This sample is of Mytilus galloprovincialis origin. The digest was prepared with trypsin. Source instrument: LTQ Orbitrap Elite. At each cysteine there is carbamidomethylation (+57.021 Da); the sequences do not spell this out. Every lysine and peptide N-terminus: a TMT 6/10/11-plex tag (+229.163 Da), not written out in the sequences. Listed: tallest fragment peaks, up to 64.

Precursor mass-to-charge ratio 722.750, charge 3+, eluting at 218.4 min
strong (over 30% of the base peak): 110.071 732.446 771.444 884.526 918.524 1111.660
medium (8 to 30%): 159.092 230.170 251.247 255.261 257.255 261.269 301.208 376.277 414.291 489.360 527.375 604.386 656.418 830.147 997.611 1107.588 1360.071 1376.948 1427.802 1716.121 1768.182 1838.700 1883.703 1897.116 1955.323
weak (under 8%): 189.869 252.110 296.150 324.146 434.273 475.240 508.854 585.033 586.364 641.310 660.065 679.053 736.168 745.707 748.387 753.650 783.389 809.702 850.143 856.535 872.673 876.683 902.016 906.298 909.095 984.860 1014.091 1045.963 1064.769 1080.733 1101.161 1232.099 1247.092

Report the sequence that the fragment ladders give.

Converting the precursor at m/z 722.750 (3+) to neutral mass gives 2165.228 Da.

Start at 19.018 (water plus a proton) and follow the y series from the C-terminus:
y1 376.277: +357.259 = K(+229.16)
y2 489.360: +113.083 = L/I
y3 604.386: +115.026 = D
y4 732.446: +128.060 = Q
y5 918.524: +186.078 = W
Interval from the last y ion to the full peptide (MH+): 1247.71 = residues not identified by this step

The b ladder begins at 1.007 (a proton) and is read from the N-terminus:
b1 301.208: +300.201 = A with the terminal +229.16
b2 414.291: +113.083 = L/I
b3 527.375: +113.084 = L/I
b4 656.418: +129.043 = E
b5 771.444: +115.026 = D
b6 884.526: +113.082 = L/I
b7 997.611: +113.085 = L/I
b8 1111.660: +114.049 = N

From b 1111.660, y 918.524 and the neutral mass: 137.06 = H

We match the spectrum to ALIEDLLNHWQDLK, calculated mass 2165.225 Da. The steps do not tell L from I, so the letters chosen there are not shown by the ladders.

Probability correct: 0.99
What each peak is:
110.071 immonium H
159.092 immonium W
230.170 whole tag
252.110 int(NH)
296.150 int(HW-CO)
301.208 b1+
324.146 int(HW)
376.277 y1+
414.291 b2+
489.360 y2+
527.375 b3+
604.386 y3+
656.418 b4+
732.446 y4+
771.444 b5+
856.535 a6+
884.526 b6+
918.524 y5+
997.611 b7+
1111.660 b8+